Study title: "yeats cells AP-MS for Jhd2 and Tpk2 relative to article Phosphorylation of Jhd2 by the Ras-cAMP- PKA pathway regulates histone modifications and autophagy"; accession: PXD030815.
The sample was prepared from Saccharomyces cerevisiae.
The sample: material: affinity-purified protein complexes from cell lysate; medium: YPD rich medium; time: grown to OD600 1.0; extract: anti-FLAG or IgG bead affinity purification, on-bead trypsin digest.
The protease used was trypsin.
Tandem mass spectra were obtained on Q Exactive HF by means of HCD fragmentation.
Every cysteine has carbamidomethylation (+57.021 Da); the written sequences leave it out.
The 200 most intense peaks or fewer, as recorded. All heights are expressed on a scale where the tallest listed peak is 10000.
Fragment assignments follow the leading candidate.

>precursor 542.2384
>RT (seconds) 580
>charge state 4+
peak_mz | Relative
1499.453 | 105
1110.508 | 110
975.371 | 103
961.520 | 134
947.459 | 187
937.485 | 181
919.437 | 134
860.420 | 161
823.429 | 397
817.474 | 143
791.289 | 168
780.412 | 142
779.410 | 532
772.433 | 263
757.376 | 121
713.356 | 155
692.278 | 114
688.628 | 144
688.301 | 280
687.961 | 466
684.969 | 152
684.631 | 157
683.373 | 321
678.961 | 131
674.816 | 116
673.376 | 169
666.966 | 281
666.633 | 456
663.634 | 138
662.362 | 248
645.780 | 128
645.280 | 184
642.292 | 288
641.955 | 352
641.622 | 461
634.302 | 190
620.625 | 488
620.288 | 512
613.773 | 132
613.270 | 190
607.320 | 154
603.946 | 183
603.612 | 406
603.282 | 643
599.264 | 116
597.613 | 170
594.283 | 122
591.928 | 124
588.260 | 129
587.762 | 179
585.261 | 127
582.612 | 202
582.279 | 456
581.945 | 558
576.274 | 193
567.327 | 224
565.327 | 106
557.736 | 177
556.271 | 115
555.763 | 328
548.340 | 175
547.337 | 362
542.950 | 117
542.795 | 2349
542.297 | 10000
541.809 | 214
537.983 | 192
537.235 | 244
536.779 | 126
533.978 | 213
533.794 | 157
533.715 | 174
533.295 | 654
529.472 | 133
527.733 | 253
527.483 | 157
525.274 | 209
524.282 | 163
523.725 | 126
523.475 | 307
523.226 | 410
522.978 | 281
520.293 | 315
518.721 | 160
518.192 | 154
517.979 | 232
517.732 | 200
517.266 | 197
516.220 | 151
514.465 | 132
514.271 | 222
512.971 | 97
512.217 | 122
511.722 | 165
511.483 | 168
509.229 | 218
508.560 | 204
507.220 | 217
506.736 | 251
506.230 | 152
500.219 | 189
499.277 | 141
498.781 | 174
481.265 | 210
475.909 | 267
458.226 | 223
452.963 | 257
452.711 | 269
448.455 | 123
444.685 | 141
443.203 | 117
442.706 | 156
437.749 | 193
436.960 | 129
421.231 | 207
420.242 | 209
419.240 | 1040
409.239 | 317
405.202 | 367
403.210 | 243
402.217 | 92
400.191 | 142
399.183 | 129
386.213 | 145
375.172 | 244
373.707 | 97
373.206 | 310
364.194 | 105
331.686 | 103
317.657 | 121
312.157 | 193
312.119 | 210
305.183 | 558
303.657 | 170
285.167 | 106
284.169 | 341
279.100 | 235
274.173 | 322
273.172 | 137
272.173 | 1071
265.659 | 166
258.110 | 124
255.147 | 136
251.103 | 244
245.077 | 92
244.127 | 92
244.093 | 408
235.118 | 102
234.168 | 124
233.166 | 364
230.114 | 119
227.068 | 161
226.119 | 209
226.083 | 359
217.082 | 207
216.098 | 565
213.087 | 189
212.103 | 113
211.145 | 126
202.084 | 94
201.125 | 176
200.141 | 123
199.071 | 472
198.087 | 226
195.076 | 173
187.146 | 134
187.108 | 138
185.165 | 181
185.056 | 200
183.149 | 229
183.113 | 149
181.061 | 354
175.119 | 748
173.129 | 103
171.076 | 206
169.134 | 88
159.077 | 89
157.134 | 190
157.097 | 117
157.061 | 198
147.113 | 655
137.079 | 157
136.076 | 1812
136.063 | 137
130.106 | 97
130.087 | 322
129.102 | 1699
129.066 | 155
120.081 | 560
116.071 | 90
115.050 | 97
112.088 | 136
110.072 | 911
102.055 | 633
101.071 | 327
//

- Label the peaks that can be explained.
  y1 = 175.119 | y2 = 272.173 | y3 = 419.240 | y4 = 547.337 | y4++ = 274.173 | y5 = 662.362 | y5++ = 331.686 | y6++ = 405.202 | y8++ = 506.230 | y9++ = 587.762 | y10++ = 645.280 | y12+++ = 508.560 | y14+++ = 603.282 | y14++++ = 452.711 | y15+++ = 641.622 | y16+++ = 684.631 | b2 = 244.093 | y2-NH3 = 255.147 | y3-NH3 = 402.217 | y4-NH3++ = 265.659 | y6-CH4SO++ = 373.206 | y8-CH4SO = 947.459 | y9-CH4SO++ = 555.763 | b2-H2O = 226.083 | b2-NH3 = 227.068 | a2 = 216.098 | parent-NH3++++ = 537.983 | imm. Q = 101.071 | imm. E = 102.055 | imm. H = 110.072 | imm. R-NH3 = 112.088 | imm. F = 120.081 | imm. Y = 136.076 | imm. Y isotope = 137.079 | y6-CH4SO++ isotope = 373.707 | y3 isotope = 420.242 | y14++++ isotope = 452.963 | y4 isotope = 548.340 | y9++ isotope = 588.260 | y14+++ isotope = 603.612 | y14+++ 2nd isotope = 603.946 | y15+++ isotope = 641.955 | y15+++ 2nd isotope = 642.292 | y10++ isotope = 645.780 | y16+++ isotope = 684.969

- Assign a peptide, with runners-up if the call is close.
  1. NEDQRPHDYSDM[Oxidation]DKFPR (99%)